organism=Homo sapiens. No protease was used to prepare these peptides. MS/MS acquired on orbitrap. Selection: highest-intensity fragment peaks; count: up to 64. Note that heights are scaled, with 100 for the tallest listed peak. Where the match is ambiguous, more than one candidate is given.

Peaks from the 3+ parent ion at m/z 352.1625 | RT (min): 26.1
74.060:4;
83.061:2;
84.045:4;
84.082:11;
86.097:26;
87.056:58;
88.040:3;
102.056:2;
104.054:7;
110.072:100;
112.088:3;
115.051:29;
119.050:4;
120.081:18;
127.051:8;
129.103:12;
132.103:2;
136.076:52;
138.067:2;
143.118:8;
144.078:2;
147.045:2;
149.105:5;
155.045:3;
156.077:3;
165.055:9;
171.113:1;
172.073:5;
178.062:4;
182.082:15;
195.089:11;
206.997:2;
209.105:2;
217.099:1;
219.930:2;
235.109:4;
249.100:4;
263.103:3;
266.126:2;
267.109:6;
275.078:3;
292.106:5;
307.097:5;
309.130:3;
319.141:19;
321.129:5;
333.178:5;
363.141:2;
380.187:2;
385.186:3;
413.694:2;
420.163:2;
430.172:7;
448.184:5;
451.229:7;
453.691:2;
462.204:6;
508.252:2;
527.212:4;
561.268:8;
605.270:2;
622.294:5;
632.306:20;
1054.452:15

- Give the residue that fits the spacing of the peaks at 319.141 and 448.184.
  The observed gap, 129.043, agrees with the residue mass of glutamate (E), 129.043.

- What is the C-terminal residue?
  The residue is tyrosine (Y).

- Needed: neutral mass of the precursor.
  From (m/z − 1.00728) × 3 we get 1053.466 Da.

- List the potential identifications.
  GGNGHALEHY
P(correct): 99%

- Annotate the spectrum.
  84.045	E-H2O immonium
86.097	L/I immonium
87.056	a2
102.056	E immonium
110.072	H immonium
115.051	b2
136.076	Y immonium
144.078	internal GN-CO
172.073	internal GN
182.082	y1
195.089	internal GH
209.105	internal HA
249.100	internal EH-H2O
266.126	internal GHA
267.109	internal EH
309.130	internal NGH
319.141	y2
385.186	y6 2+
413.694	y7 2+
430.172	y3-H2O
448.184	y3
451.229	internal HALE
462.204	y8-NH3 2+
561.268	y4
632.306	y5

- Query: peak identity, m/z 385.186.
  m/z 385.186 is due to y6 2+, that is, the last 6 residues (HALEHY), charge 2+.

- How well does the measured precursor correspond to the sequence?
  +2.7 ppm, based on a calculated m/z of 352.1615.